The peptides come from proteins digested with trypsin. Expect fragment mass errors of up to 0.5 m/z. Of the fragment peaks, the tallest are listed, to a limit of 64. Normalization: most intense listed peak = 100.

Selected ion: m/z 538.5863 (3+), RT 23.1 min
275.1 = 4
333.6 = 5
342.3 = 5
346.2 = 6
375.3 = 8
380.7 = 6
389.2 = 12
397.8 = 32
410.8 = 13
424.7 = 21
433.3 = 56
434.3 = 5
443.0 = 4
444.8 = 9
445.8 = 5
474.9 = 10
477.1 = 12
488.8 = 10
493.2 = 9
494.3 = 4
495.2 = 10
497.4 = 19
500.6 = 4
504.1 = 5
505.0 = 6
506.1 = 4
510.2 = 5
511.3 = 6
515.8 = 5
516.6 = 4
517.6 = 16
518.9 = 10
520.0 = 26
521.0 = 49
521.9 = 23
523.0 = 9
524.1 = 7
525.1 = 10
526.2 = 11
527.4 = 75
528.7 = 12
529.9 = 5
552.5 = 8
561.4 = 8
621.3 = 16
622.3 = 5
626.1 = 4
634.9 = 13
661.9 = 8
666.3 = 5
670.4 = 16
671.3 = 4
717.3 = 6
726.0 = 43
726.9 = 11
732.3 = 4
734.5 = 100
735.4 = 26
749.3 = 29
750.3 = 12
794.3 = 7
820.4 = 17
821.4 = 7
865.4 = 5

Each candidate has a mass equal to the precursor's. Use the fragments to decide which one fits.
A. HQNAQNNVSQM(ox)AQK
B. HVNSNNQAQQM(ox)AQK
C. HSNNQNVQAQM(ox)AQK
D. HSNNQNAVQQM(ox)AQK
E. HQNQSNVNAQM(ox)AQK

Option B.

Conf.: 0.99
Peak labels: {"b(13)^2+": 734.5, "b(8)^2+": 433.3, "b(7)^2+": 397.8, "y(6)": 749.3, "b(9)^2+": 497.4, "y(7)": 820.4, "y(5)": 621.3, "b(12)^2+": 670.4, "b(11)^2+": 634.9, "y(7)^2+": 410.8, "y(6) isotope": 750.3, "y(8)^2+": 474.9, "y(4)": 493.2, "b(10)-H2O^2+ or b(5)": 552.5, "y(6)^2+": 375.3, "b(10)^2+": 561.4, "y(7) isotope": 821.4, "b(7)": 794.3, "y(3)": 346.2, "b(8)": 865.4, "y(5) isotope": 622.3, "b(6)": 666.3, "y(2)": 275.1, "y(4) isotope": 494.3, "y(6)-NH3": 732.3}